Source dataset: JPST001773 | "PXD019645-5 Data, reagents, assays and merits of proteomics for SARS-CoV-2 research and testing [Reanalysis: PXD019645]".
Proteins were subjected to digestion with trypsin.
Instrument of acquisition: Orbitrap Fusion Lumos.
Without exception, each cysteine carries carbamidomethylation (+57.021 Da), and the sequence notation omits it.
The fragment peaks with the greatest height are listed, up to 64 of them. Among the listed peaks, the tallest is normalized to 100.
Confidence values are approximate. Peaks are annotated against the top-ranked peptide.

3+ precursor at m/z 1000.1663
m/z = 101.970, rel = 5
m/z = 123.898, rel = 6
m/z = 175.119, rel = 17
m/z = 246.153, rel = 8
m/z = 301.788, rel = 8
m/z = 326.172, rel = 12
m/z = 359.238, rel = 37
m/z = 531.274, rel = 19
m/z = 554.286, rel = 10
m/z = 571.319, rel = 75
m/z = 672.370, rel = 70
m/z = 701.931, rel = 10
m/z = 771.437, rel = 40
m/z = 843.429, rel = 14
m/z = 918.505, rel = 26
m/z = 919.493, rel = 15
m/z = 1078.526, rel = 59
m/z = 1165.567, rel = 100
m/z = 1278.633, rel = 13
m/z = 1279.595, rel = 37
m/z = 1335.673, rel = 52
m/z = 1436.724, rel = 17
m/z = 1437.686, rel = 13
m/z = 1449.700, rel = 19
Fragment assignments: {"175.12": "y1", "246.15": "y2", "359.24": "y3", "571.32": "y5", "672.37": "y6", "771.44": "y7", "918.51": "y8", "1078.53": "y9", "1165.57": "y10", "1278.63": "y11", "1335.67": "y12", "1436.72": "y13", "531.27": "b5", "843.43": "b8", "1279.60": "b12", "1449.70": "b14", "554.29": "y5-17", "326.17": "int(PDL)"}
Plausible peptides:
1) KDLSSPSQYDTGVALTGLSCFVTPDLAR, probability 99%
Error: +0.6 ppm
Bond coverage: 16 of 27
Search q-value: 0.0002
Stretches of unproven order: K1-S5, P6-Q8, Y9-G12, V13-A14, P24-D25